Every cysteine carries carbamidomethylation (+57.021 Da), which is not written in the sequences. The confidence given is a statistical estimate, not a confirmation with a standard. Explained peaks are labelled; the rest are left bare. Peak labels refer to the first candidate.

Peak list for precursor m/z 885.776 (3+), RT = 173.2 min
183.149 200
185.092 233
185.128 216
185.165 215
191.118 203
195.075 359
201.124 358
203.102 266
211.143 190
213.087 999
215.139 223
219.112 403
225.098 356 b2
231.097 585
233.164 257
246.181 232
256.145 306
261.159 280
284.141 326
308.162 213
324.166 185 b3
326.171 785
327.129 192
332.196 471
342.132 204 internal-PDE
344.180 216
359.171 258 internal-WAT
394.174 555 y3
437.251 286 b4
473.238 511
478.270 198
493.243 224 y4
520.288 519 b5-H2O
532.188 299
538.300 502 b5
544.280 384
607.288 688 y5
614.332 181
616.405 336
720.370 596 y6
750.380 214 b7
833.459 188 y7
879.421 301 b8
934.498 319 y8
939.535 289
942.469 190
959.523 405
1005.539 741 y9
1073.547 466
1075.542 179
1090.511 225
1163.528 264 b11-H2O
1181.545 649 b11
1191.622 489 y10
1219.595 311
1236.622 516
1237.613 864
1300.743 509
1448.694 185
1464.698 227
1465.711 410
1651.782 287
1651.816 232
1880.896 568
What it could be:
#1 HSVITPDESTNPWWATLINVCSK [90%]
Mods: only the fixed ones; Chemical formula: C118H179N31O37S; Calculated monoisotopic mass: 2654.2799 Da; Intensity explained: 33%; Bond coverage: 15 of 22; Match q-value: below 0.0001; Residues whose order the peaks leave open: H1-S2, P6-D7, S9-N11, P12-W13, C21-K23

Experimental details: Organism of origin: Schistosoma mansoni. Conditions of this sample: material: male posterior third (back end); time: adult, 45 days after mouse infection; sex: male. The digesting enzyme was trypsin.